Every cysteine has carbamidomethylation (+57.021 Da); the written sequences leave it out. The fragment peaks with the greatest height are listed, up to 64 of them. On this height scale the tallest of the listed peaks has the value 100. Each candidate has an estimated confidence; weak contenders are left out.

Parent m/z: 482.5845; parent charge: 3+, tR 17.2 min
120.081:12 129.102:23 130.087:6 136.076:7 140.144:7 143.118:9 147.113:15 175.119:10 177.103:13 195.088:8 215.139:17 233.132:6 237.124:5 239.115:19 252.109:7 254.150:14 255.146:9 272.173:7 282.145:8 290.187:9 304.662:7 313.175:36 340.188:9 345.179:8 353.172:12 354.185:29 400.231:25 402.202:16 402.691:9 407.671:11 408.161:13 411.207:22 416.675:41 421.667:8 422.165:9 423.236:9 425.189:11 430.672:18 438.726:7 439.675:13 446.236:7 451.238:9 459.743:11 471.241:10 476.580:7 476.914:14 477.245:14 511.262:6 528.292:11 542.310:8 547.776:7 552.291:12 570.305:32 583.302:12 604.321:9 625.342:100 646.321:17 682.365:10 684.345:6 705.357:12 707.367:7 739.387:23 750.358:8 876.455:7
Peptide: HTLAFHNPQGAPR [99%]
PTMs: none
Theoretical neutral mass: 1444.7324 Da
Marked peaks: y1 175.12; y2 272.17; y4 400.23; y5 528.29; y6 625.34; y6^2 313.18; y7 739.39; y8^2 438.73; y10^2 547.78; y11^2 604.32; b2 239.12; b4 423.24; b5 570.31; b6 707.37; b6^2 354.19; b7^2 411.21; y2-NH3 255.15; y5-NH3 511.26; y6-NH3^2 304.66; b5-H2O 552.29; b6-H2O^2 345.18; b7-H2O^2 402.20; b7-NH3^2 402.69; a5 542.31; precursor-H2O^3 476.58; precursor-NH3^3 476.91; int TL 215.14; int HN 252.11; imm. F 120.08; precursor-NH3^3 isotope 477.25

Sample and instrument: Digestion protease: trypsin. Instrument: LTQ Orbitrap Elite, HCD.